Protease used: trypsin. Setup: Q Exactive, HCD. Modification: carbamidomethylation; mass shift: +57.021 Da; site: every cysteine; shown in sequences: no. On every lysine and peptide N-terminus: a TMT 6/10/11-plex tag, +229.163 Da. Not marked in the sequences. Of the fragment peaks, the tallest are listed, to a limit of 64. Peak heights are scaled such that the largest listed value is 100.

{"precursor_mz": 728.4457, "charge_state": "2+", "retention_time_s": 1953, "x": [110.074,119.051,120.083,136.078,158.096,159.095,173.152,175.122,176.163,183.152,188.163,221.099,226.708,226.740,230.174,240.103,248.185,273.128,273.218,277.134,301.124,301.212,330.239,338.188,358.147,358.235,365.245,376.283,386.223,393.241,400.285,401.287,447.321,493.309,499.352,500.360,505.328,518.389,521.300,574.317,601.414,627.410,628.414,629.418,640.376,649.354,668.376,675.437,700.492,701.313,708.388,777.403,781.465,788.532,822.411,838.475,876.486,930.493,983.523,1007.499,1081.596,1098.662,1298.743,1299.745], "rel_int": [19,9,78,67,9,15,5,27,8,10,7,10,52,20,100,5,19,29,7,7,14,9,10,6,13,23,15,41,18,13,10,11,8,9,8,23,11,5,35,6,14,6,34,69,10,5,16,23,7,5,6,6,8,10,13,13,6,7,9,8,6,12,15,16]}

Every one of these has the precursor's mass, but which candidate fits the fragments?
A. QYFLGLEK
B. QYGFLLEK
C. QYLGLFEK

Final answer: A, QYFLGLEK. A count of matched b and y ions gives 10 for A, 6 for B and 5 for C.

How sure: 0.99
Annotation:
ion	m/z
imm. F	120.083
imm. Y	136.078
whole tag	230.174
a(1)	330.239
b(1)	358.235
y(1)	376.283
a(2)	493.309
y(2)	505.328
b(2)	521.300
a(3)	640.376
b(3)	668.376
y(4)	675.437
b(4)	781.465
y(5)	788.532
b(5)	838.475
y(7)	1098.662